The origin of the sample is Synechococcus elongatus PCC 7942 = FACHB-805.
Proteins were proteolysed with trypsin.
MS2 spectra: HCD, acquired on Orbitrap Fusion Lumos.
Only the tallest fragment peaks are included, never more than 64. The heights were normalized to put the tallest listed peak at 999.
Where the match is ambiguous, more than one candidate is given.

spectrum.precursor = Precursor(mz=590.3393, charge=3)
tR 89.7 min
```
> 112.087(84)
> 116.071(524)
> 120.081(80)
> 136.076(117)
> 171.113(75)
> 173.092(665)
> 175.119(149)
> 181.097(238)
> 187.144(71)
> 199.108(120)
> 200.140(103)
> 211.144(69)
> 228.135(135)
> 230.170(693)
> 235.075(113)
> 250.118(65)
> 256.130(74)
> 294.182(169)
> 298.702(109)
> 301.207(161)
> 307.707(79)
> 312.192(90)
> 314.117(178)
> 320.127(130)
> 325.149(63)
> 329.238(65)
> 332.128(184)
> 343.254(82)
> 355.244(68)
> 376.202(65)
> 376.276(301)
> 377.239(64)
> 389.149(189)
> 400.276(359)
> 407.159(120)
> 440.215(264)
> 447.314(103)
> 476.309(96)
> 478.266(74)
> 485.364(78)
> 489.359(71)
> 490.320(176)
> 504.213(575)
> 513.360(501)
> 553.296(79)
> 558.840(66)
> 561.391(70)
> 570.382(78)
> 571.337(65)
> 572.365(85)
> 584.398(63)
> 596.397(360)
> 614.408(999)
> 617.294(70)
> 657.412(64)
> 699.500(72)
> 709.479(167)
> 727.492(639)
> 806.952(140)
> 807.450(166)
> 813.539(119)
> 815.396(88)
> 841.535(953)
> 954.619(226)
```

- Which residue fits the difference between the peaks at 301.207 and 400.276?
  Here the gap is 99.069, a match for valine (V) with its residue mass of 99.068.

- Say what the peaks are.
  116.07 -> y1 +P; 173.09 -> y2 +G; 320.13 -> y3 +M[+15.9949]; 407.16 -> y4 +S; 504.21 -> y5 +P; 617.29 -> y6 +L; 815.40 -> y8 +PT; 301.21 -> b1 +[+229.1629]-A; 400.28 -> b2 +V; 513.36 -> b3 +L; 614.41 -> b4 +T; 727.49 -> b5 +L; 841.54 -> b6 +N; 954.62 -> b7 +L; 256.13 -> y3-CH4SO; 389.15 -> y4-H2O; 440.22 -> y5-CH4SO; 553.30 -> y6-CH4SO; 596.40 -> b4-H2O; 709.48 -> b5-H2O; 485.36 -> a3; 699.50 -> a5; 813.54 -> a6; 171.11 -> int PT-CO; 181.10 -> int PT-H2O; 199.11 -> int PT; 200.14 -> int LN-CO; 211.14 -> int LP; 228.14 -> int LN; 235.08 -> int SM[+15.9949]; 294.18 -> int LPT-H2O; 312.19 -> int LPT; 314.12 -> int PSM[+15.9949]-H2O; 332.13 -> int PSM[+15.9949]; 230.17 -> cleaved tag

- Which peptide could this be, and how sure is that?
  [+229.1629]-AVLTLNLPTLPSM[+15.9949]GP
Chance of being right: 0.99

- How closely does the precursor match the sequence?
  Using the theoretical m/z of 590.3409, one obtains an error of -2.6 ppm.

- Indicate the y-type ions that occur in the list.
  y1, y2, y3, y4, y5, y6 and y8.